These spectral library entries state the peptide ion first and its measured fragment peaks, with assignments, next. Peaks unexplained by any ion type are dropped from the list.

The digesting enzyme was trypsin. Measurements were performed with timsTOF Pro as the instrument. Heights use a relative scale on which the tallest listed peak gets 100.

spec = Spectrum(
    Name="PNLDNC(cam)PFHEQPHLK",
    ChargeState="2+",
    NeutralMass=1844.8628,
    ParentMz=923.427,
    peak_list=[
    (260.194, 26, "y2"),
    (440.210, 56, "b4"),
    (494.302, 72, "y4"),
    (554.242, 48, "b5"),
    (703.831, 25, "y11++"),
    (725.309, 24, "b12++"),
    (751.393, 20, "y6"),
    (793.843, 18, "b13++"),
    (850.372, 54, "b14++"),
    (850.878, 93, "b14++ iso1"),
    (874.897, 52, "y14++"),
    (914.423, 100, "p-H2O++"),
    (940.398, 31, "b8-H2O"),
    (1035.519, 20, "y8"),
    (1095.455, 25, "b9"),
    (1132.574, 34, "y9"),
    (1352.555, 24, "b11")
]
)
P(correct): 99%